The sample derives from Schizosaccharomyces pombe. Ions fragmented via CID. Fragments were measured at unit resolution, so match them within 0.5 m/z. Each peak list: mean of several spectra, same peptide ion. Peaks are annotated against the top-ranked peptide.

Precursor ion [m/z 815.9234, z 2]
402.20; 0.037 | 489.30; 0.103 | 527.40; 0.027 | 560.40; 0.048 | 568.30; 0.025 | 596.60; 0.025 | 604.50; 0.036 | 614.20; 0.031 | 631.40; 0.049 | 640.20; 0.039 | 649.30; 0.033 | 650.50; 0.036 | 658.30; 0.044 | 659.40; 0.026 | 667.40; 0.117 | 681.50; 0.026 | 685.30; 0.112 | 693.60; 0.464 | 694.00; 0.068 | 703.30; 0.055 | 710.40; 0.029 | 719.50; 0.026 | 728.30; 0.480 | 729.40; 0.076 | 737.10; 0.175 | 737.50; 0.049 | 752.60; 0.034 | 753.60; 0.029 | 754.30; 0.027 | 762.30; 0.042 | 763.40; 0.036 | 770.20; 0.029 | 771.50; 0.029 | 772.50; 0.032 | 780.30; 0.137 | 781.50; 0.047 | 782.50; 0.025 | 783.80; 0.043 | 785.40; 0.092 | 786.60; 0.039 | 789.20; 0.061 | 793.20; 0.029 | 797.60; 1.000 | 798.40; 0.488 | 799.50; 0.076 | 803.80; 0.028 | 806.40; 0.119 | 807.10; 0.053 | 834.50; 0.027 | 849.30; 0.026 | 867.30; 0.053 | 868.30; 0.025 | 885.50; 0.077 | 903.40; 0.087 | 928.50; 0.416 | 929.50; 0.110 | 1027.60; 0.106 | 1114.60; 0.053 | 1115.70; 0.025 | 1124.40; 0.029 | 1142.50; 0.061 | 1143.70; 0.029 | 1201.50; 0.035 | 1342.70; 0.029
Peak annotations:
489.30,y4
560.40,y5
631.40,y6
685.30,b8-H2O
693.60,y14++
703.30,b8
710.40,y7-H2O
728.30,y7
729.40,y7 iso1
737.10,y15++
772.50,y16++
885.50,b10-H2O
903.40,b10
928.50,y9
929.50,y9 iso1
1027.60,y10
1142.50,b13
1143.70,b13 iso1
1342.70,b15
Matches:
1) SASPSSSVISPAASLNR - 0.99
PTMs: none; Elemental formula: C67H115N21O26; Share of listed intensity explained: 43%; Backbone bonds with an ion: 10 of 16; Source protein: Nucleoporin nup60 (nup60, O74500); Residues: 157-173; Species: Schizosaccharomyces pombe